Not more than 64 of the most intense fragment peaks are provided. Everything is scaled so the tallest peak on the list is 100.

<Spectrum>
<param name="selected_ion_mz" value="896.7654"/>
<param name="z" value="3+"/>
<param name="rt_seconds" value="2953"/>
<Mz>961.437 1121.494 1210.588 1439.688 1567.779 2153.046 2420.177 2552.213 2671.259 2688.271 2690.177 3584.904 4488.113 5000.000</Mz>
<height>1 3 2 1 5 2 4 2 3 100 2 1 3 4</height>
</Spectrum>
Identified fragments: [(1121.494, "y9"), (2420.177, "y20"), (1210.588, "y20++"), (961.437, "b8"), (1439.688, "b12"), (1567.779, "b13 +K"), (2688.271, "precursor")]
Putative peptide: HMHENNVVHLDLKPENIMC(+57.02)ETK (0.60); none of these (0.40)
Neutral mass: 2687.274 Da

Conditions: Sample source (organism): Adineta vaga. Recorded for this sample: material: whole animal soluble protein extract. Proteins were proteolysed with trypsin. Spectra were acquired on timsTOF Pro.